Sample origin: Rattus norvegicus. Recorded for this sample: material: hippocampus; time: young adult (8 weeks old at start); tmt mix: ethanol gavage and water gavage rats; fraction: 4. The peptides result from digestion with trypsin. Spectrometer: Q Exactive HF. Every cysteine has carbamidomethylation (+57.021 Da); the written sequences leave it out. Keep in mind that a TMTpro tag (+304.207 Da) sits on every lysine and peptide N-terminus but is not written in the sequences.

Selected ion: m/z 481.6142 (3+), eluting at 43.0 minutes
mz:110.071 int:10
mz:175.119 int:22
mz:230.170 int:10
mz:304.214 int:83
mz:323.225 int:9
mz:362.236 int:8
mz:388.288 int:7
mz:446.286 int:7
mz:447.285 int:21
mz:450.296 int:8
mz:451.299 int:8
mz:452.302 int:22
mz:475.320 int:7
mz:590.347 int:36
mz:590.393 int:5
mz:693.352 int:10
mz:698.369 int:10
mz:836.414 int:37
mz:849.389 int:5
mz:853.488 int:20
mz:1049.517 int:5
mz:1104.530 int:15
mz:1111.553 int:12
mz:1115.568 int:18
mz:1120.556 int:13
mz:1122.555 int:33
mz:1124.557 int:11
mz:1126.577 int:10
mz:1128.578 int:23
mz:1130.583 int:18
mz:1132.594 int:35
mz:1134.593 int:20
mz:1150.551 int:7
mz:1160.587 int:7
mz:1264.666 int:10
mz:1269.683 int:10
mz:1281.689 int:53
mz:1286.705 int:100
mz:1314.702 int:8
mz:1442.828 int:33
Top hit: GIDMDKR - 0.99
Calculated mass: 1441.8208 Da | Error: -0.0 ppm | Matched intensity: 32% | Bonds covered: 5 of 6 | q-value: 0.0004 | Protein: Polynucleotide 5'-hydroxyl-kinase NOL9 (Nol9, A0A8I5YBW7) | Protein's organism: Rattus norvegicus | Neutral mass: 1441.821 Da | Order not fixed by the main ion series: M4-D5
Interpreted peaks: 304.214 (y2++), 836.414 (b5), 590.347 (b3), 1442.828 (precursor), 175.119 (y1), 853.488 (y4), 362.236 (b1), 475.320 (b2), 590.393 (y2-NH3)